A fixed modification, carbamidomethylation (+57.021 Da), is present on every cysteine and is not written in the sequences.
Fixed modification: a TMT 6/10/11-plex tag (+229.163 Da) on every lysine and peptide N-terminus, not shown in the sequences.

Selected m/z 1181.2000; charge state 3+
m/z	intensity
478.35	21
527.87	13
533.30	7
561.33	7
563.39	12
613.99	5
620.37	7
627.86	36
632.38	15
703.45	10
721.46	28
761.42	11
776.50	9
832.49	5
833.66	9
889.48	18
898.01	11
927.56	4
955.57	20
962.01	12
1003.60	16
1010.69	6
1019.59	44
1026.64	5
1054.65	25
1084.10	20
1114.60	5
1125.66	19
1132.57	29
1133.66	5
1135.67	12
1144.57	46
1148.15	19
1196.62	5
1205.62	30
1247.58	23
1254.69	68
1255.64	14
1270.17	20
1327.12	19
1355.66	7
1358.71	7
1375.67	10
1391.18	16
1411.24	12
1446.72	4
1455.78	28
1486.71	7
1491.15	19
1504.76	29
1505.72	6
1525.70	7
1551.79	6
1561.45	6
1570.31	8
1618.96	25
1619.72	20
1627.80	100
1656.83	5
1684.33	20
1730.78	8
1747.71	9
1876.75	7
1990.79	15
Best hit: TAMSTPHVAEPAENEQDEQDENGAEASADLR
Estimated confidence: high
Calculated monoisotopic mass: 3540.5750 Da; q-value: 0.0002; Source protein: Moesin (MSN, P26038); Location: 465-495; Measured neutral mass: 3540.578 Da; Order not fixed by the main ion series: T1-M3, P6-H7, P11-E13, S27-A28
Peak assignments:
* 478.35 = b7 2+
* 527.87 = b8 2+
* 533.30 = b3
* 561.33 = y5
* 563.39 = b9 2+
* 620.37 = b4
* 627.86 = b10 2+
* 632.38 = y6
* 703.45 = b5-H2O
* 721.46 = b5
* 761.42 = y7
* 776.50 = b13 2+
* 832.49 = y8
* 833.66 = b14 2+
* 889.48 = y9
* 898.01 = b15 2+
* 927.56 = a7
* 955.57 = b7
* 962.01 = b16 2+
* 1003.60 = y10
* 1010.69 = b17-H2O 2+
* 1019.59 = b17 2+
* 1026.64 = a8
* 1054.65 = b8
* 1084.10 = b18 2+
* 1114.60 = y11-H2O
* 1125.66 = b9
* 1132.57 = y11
* 1133.66 = y11 isotope
* 1135.67 = y21-H2O 2+
* 1144.57 = y21 2+
* 1148.15 = b19 2+
* 1196.62 = b20-H2O 2+
* 1205.62 = b20 2+
* 1247.58 = y12
* 1254.69 = b10
* 1255.64 = b10 isotope
* 1270.17 = b21 2+
* 1327.12 = b22 2+
* 1355.66 = b23 2+
* 1358.71 = y13-NH3
* 1375.67 = y13
* 1391.18 = b24 2+
* 1411.24 = y26 2+
* 1446.72 = b25-H2O 2+
* 1455.78 = b25 2+
* 1486.71 = y14-H2O
* 1491.15 = b26 2+
* 1504.76 = y14
* 1525.70 = b27-H2O 2+
* 1551.79 = b13
* 1561.45 = b28-H2O 2+
* 1570.31 = b28 2+
* 1618.96 = b29-H2O 2+
* 1627.80 = b29 2+
* 1684.33 = b30 2+
* 1730.78 = y16-NH3
* 1747.71 = y16
* 1876.75 = y17
* 1990.79 = y18

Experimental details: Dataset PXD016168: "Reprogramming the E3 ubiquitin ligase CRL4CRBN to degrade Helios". Organism of origin: Homo sapiens. Sample details: run type: fraction series; strain: Jurkat; material: cells; health: T-cell acute lymphoblastic leukemia cell line; time: 4 hours; tmt channels: vehicle (DMSO) x3, ALV1 1 µM, ALV2 1 µM; fraction: 24. Proteins were digested with trypsin. The instrument was Orbitrap Fusion Lumos, and the fragmentation method was CID. Fragment tolerance: 0.5 m/z.